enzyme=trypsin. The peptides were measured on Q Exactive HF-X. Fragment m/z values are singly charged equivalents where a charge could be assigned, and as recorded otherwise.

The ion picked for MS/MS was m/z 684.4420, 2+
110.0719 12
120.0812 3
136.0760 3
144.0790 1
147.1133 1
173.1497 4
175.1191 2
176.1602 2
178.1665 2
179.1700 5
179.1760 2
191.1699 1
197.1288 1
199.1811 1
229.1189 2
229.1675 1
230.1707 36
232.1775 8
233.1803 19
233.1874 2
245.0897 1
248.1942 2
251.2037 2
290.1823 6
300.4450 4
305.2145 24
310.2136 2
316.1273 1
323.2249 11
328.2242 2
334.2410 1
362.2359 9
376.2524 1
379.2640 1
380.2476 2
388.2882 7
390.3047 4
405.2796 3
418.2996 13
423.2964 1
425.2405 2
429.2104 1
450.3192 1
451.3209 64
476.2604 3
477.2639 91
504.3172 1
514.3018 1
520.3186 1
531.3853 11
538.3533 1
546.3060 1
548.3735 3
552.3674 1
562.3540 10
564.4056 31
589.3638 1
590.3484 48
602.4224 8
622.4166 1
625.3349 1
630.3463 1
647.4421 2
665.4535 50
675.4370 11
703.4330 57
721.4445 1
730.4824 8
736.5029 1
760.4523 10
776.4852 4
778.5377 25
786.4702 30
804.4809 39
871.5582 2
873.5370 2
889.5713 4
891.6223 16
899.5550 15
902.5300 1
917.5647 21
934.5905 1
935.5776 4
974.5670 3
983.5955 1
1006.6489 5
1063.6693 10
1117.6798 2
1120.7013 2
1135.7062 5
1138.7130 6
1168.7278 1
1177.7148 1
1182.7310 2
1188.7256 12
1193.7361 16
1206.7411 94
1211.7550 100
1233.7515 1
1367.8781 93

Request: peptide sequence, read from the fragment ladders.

The precursor sits at m/z 684.4420 with charge 2+, so the neutral mass is 1366.869 Da.

y ions: C-terminus first, starting mass water plus a proton (19.018):
y1 451.3209: +432.3031 = K(+304.21)
y2 564.4056: +113.0847 = L/I
y3 665.4535: +101.0479 = T
y4 778.5377: +113.0842 = L/I
y5 891.6223: +113.0846 = L/I
y6 1006.6489: +115.0266 = D
Last y ion to whole peptide (MH+): 361.23 = G with the terminal +304.21

Take a proton (1.007) as the start and read the b series from the N-terminus:
b1 362.2359: +361.2286 = G with the terminal +304.21
b2 477.2639: +115.0280 = D
b3 590.3484: +113.0845 = L/I
b4 703.4330: +113.0846 = L/I
b5 804.4809: +101.0479 = T
b6 917.5647: +113.0838 = L/I
Between the last b ion and the whole peptide (MH+ - H2O): 432.30 = K(+304.21)

Matched to [+304.2071]-GDILTLK[+304.2071], 1366.868 Da calc. The ladders do not distinguish L from I.

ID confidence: 99%
What each peak is:
internal DI: 229.1189
tag ion: 305.2145
internal ILT-H2O: 310.2136
internal ILT: 328.2242
a1: 334.2410
b1: 362.2359
y1: 451.3209
b2: 477.2639
a3: 562.3540
y2: 564.4056
b3: 590.3484
y3-H2O: 647.4421
y3: 665.4535
precursor-H2O²⁺: 675.4370
b4: 703.4330
a5: 776.4852
y4: 778.5377
b5-H2O: 786.4702
b5: 804.4809
a6: 889.5713
y5: 891.6223
b6-H2O: 899.5550
b6: 917.5647
y6: 1006.6489
precursor: 1367.8781